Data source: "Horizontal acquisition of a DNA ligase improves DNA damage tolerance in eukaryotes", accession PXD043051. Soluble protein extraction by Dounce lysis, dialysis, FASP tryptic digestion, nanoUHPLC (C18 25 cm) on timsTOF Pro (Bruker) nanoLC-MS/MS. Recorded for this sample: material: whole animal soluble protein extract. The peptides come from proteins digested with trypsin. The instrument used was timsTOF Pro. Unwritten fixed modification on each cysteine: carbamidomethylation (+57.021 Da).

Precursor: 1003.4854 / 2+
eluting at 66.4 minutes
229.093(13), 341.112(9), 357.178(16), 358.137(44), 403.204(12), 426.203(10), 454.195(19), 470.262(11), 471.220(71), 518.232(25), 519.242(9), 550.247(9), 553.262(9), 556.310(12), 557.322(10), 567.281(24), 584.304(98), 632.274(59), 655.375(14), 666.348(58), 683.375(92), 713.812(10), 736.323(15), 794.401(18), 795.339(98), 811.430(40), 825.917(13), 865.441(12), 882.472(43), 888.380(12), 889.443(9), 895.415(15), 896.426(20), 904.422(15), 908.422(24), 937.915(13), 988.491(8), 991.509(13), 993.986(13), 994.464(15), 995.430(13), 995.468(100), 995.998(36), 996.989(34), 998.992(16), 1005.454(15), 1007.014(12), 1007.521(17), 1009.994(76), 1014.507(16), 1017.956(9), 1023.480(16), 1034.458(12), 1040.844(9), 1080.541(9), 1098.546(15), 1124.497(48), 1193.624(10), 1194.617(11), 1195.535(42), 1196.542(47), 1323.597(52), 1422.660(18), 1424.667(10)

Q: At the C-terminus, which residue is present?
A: Arginine, symbol R.

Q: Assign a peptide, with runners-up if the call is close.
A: NNELIVQAENVYNDNTR (99%)

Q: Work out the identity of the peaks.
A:
995.468	y8
1124.497	y9 +E
1195.535	y10 +A
1323.597	y11 +Q
1422.660	y12 +V
889.443	y15^2 +ELI
229.093	b2 +NN
358.137	b3 +E
471.220	b4 +L
584.304	b5 +I
683.375	b6 +V
811.430	b7 +Q
882.472	b8 +A
341.112	b3-NH3
454.195	b4-NH3
567.281	b5-NH3
666.348	b6-NH3
794.401	b7-NH3
865.441	b8-NH3
556.310	a5
655.375	a6
357.178	int. NEL
470.262	int. NELI
1196.542	y10 isotope